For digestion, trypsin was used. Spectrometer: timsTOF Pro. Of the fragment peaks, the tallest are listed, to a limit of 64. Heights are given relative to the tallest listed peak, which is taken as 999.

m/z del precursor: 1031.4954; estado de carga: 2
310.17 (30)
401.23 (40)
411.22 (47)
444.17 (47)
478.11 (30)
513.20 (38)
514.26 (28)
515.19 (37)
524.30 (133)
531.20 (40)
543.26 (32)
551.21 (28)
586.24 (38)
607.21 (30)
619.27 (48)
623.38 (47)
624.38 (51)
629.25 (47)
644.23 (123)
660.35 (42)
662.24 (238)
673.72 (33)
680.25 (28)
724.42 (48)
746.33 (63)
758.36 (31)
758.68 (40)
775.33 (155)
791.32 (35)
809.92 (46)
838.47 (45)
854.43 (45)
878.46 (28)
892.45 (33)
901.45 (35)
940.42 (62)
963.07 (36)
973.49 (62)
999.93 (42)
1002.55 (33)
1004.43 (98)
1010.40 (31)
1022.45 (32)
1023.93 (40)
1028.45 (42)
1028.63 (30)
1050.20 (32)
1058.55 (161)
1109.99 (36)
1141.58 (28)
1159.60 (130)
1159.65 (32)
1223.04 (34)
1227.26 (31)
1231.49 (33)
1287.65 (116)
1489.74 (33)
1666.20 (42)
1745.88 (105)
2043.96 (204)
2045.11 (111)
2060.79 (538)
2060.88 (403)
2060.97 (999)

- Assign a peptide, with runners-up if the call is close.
  DEAQSMIQTGYNTVLTYK (firm)

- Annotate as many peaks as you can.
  {"b6": 662.24, "y9": 1058.55, "b7": 775.33, "y4": 524.30, "y10": 1159.60, "b6-H2O": 644.23, "y11": 1287.65, "b9": 1004.43, "y6": 724.42, "y3": 411.22, "b4": 444.17, "y5": 623.38, "y14²⁺": 809.92, "y7": 838.47, "b5": 531.20, "b5-H2O": 513.20, "y2": 310.17, "y10-H2O": 1141.58}

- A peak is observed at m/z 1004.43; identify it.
  It is b9 at m/z 1004.43: the first 9 residues (DEAQSMIQT), charge 1+.